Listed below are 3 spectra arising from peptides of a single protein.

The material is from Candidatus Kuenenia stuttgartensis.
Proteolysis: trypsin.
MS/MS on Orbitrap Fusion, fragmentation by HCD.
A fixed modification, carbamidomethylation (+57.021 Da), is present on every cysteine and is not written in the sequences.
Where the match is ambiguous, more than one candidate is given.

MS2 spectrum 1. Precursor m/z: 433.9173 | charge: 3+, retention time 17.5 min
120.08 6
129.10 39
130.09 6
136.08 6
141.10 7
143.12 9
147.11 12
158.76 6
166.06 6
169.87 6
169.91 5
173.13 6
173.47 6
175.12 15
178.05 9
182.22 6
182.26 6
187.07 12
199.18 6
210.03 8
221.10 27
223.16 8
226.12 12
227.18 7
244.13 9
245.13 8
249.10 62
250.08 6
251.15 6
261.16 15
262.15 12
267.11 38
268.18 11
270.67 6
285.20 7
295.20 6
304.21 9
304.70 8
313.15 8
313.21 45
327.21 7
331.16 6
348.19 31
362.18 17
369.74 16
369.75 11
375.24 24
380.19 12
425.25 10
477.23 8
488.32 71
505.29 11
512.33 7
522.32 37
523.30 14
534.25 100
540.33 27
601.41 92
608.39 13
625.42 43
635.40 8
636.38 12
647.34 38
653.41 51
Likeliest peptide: KRPASILGESNK, near certain, 99%
Identified fragments: 129.10 [y1-H2O+]; 130.09 [y1-NH3+]; 147.11 [y1+]; 244.13 [y2-NH3+]; 261.16 [y2+]; 262.15 [b5-NH3++]; 268.18 [b2-NH3+]; 270.67 [b5++]; 285.20 [b2+]; 327.21 [b6++]; 331.16 [y3-NH3+]; 348.19 [y3+]; 375.24 [b7-NH3++]; 477.23 [y4+]; 512.33 [a5+]; 522.32 [b5-H2O+]; 523.30 [b5-NH3+]; 534.25 [y5+]; 540.33 [b5+]; 625.42 [a6+]; 635.40 [b6-H2O+]; 636.38 [b6-NH3+]; 647.34 [y6+]; 653.41 [b6+]

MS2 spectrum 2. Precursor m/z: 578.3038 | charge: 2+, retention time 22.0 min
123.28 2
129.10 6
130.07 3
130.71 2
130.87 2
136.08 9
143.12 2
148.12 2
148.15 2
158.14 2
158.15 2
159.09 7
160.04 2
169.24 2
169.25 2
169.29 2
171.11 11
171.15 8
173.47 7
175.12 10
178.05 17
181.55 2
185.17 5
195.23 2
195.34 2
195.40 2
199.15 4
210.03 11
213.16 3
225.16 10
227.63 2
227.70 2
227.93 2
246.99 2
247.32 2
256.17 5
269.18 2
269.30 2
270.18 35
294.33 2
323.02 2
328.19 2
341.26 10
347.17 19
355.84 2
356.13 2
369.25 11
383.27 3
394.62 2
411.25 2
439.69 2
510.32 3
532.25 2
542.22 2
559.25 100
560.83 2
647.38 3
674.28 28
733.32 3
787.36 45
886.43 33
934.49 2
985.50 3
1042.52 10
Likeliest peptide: LGVVIDPDGDR, near certain, 99%
Identified fragments: 143.12 [a2+]; 171.11 [b2+]; 171.15 [int(VV-CO)]; 175.12 [y1+]; 185.17 [int(VI-CO)]; 199.15 [int(VV)]; 213.16 [int(VI)]; 256.17 [int(GVV)]; 270.18 [b3+]; 328.19 [int(VID)]; 341.26 [a4+]; 347.17 [y3+]; 369.25 [b4+]; 542.22 [y5-NH3+]; 559.25 [y5+]; 674.28 [y6+]; 787.36 [y7+]; 886.43 [y8+]; 985.50 [y9+]; 1042.52 [y10+]

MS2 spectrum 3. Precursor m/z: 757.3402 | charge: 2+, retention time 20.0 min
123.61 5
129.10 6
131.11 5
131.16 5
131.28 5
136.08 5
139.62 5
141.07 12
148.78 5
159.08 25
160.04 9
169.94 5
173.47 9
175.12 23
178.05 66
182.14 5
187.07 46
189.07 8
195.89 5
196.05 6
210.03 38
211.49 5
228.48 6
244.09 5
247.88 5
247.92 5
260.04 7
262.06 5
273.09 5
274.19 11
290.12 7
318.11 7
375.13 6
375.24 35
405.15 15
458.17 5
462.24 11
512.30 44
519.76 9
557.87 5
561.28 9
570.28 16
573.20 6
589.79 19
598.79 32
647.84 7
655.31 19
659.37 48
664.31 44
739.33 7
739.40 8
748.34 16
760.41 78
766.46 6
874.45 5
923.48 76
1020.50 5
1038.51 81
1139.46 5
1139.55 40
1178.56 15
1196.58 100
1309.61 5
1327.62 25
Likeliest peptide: GEMGTDYTFHTVR, near certain, 99%
Identified fragments: 136.08 [imm. Y]; 159.08 [a2+]; 175.12 [y1+]; 187.07 [b2+]; 189.07 [int(MG)]; 274.19 [y2+]; 290.12 [a3+]; 318.11 [b3+]; 375.13 [b4+]; 375.24 [y3+]; 405.15 [int(MGTD)]; 458.17 [b5-H2O+]; 462.24 [y7++]; 512.30 [y4+]; 519.76 [y8++]; 561.28 [y9-H2O++]; 570.28 [y9++]; 573.20 [b6-H2O+]; 589.79 [y10-H2O++]; 598.79 [y10++]; 655.31 [y11-H2O++]; 659.37 [y5+]; 664.31 [y11++]; 748.34 [p-H2O++]; 760.41 [y6+]; 923.48 [y7+]; 1020.50 [y8-H2O+]; 1038.51 [y8+]; 1139.46 [b10+]; 1139.55 [y9+]; 1178.56 [y10-H2O+]; 1196.58 [y10+]; 1309.61 [y11-H2O+]; 1327.62 [y11+]

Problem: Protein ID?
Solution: Putative phosphoglucomutase (pgm, A0A6G7GY81, Kuenenia stuttgartiensis).

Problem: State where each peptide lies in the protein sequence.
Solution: GEMGTDYTFHTVR (53-65), KRPASILGESNK (251-262), LGVVIDPDGDR (302-312).

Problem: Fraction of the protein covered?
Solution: 7% coverage, from 36 of 543 residues.